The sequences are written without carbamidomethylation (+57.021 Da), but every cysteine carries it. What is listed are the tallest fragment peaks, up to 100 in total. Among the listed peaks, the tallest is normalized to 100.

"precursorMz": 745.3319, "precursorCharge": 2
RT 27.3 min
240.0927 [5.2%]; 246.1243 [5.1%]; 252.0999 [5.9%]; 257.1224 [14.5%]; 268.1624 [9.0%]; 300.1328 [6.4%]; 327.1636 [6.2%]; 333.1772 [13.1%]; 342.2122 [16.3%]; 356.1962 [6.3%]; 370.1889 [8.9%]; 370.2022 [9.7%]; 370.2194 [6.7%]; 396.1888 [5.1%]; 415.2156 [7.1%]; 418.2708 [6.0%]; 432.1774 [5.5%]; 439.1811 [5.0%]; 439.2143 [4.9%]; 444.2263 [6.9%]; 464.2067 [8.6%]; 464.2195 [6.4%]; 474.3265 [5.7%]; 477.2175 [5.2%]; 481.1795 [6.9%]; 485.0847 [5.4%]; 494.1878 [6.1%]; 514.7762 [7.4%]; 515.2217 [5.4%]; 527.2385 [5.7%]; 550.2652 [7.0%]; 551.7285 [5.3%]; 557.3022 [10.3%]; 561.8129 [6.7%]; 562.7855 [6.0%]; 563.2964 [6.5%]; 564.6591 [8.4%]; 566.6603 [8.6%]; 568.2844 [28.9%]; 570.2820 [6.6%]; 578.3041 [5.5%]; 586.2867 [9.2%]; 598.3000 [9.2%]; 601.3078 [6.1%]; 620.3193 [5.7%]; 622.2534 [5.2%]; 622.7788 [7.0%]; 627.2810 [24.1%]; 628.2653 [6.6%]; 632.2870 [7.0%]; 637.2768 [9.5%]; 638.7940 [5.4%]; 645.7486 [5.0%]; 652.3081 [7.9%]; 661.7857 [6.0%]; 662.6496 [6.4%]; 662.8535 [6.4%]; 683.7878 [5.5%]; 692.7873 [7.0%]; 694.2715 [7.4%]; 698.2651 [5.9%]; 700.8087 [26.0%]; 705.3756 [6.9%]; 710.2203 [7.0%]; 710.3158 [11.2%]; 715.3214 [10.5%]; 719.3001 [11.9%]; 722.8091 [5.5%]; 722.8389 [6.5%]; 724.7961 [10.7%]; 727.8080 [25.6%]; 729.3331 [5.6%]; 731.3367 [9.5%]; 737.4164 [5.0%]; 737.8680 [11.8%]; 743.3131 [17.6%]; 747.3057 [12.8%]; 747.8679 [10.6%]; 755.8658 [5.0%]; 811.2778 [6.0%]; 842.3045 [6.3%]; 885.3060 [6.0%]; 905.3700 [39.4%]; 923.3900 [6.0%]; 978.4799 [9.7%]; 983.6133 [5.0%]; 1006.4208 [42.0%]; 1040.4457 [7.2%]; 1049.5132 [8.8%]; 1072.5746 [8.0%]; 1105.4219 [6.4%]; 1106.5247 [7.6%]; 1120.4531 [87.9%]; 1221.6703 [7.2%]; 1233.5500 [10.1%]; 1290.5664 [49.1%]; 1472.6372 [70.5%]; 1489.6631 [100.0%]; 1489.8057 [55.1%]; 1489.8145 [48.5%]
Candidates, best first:
1) AQGLNTYDYMADK: very strong, 99%
Modifications: none; Molecular formula: C64H96N16O23S; Precursor mass error: -4.2 ppm; Matched intensity: 37%; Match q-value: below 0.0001; Taxon: Caulobacter vibrioides; Observed mass: 1488.649 Da
Annotated peaks:
precursor+	1489.66
y9+	1120.45
y11+	1290.57
y8+	1006.42
y7+	905.37
y12-H2O++	700.81
y5+	627.28
a4+	342.21
b3+	257.12
y3+	333.18
y10+	1233.55
b4+	370.20
y11-NH3++	637.28
b7-NH3+	731.34
y4+	464.22
internal NTYD	494.19
y9-H2O++	551.73

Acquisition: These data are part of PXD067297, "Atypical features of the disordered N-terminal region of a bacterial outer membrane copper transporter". The sample under study is from Caulobacter vibrioides NA1000. Experimental condition: strain: NA1000; medium: PYE. Proteins were digested with trypsin. Data acquired on timsTOF Pro.